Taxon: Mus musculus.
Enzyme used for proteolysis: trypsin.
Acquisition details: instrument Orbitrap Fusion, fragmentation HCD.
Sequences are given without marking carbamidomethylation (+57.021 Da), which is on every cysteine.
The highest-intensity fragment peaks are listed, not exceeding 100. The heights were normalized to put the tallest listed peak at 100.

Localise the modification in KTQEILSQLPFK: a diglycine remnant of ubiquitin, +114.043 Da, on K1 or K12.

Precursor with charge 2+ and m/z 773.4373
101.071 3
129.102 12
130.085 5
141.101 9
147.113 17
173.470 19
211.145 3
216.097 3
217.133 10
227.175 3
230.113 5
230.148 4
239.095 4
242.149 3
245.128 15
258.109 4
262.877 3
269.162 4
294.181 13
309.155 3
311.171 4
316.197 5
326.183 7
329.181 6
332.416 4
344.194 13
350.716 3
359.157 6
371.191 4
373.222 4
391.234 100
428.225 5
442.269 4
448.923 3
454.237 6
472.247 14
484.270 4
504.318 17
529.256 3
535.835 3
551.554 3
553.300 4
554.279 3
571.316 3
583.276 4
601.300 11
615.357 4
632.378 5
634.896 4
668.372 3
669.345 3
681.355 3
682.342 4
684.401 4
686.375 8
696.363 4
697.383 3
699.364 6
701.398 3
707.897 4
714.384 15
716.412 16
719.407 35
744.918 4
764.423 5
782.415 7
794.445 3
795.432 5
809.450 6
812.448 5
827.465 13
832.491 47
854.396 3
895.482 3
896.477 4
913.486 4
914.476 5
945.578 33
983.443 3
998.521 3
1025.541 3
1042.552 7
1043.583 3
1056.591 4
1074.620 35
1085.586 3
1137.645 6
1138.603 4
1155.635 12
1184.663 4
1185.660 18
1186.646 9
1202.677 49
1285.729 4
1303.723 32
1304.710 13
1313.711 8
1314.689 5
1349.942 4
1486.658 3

Judged by y3 at 391.234, y7 at 832.491 and y10 at 1202.677, the fit is to K1 and not to K12. So it is K1: K(gg)TQEILSQLPFK.

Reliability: near certain
Annotated peaks: [(391.234, "y3"), (1202.677, "y10"), (832.491, "y7"), (719.407, "y6"), (1074.620, "y9"), (945.578, "y8"), (1303.723, "y11"), (1185.660, "y10-NH3"), (504.318, "y4"), (147.113, "y1"), (714.384, "b5"), (245.128, "int PF"), (472.247, "b3"), (344.194, "b2"), (294.181, "y2"), (827.465, "b6"), (129.102, "y1-H2O"), (1155.635, "b9"), (217.133, "int PF-CO"), (326.183, "b2-H2O"), (1042.552, "b8"), (329.181, "int LSQ"), (454.237, "b3-H2O"), (809.450, "b6-H2O"), (359.157, "int TQE"), (632.378, "y5"), (230.113, "int TQ"), (130.085, "y1-NH3"), (316.197, "a2"), (764.423, "precursor-H2O^2+"), (1184.663, "y10-H2O"), (1138.603, "b9-NH3"), (696.363, "b5-H2O"), (371.191, "int QEI"), (258.109, "int QE"), (896.477, "b7-H2O"), (311.171, "int LSQ-H2O"), (373.222, "y3-H2O"), (442.269, "int ILSQ"), (216.097, "int SQ"), (242.149, "int QL"), (701.398, "y6-H2O"), (211.145, "int LP"), (227.175, "int IL"), (101.071, "imm. Q")]